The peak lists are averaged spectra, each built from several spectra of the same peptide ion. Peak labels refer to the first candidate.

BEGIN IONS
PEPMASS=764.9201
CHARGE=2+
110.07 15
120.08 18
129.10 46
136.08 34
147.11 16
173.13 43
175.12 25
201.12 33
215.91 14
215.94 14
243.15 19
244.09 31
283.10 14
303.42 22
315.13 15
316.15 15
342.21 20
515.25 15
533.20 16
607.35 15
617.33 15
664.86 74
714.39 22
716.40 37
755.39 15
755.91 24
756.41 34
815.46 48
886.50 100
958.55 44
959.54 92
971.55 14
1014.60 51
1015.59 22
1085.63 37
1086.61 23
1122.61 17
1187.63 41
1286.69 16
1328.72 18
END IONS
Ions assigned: 175.12: y1 +R, 617.33: y5, 716.40: y6 +V, 815.46: y7 +V, 886.50: y8 +A, 1014.60: y9 +K, 1085.63: y10 +A, 607.35: y11²⁺ +Q, 1328.72: y12 +D, 664.86: y12²⁺, 201.12: b2 +TV, 316.15: b3 +D, 515.25: b5 +QA, 714.39: b7 +KA, 342.21: y3-NH3, 173.13: a2, 756.41: p-NH3²⁺, 244.09: internal DQ, 315.13: internal DQA, 1015.59: y9+i
Top hit: TVDQAKAVVEELAR
Confidence in the match: secure
Close rivals: n/a
Elemental formula: C65H113N19O23 | Calculated monoisotopic mass: 1527.8257 Da | Matched intensity: 56% | Protein match: Phosphoenolpyruvate synthase (ppsA, P23538) | Position in protein: 650-663

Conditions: Taxon: Escherichia coli. Fragmented using HCD.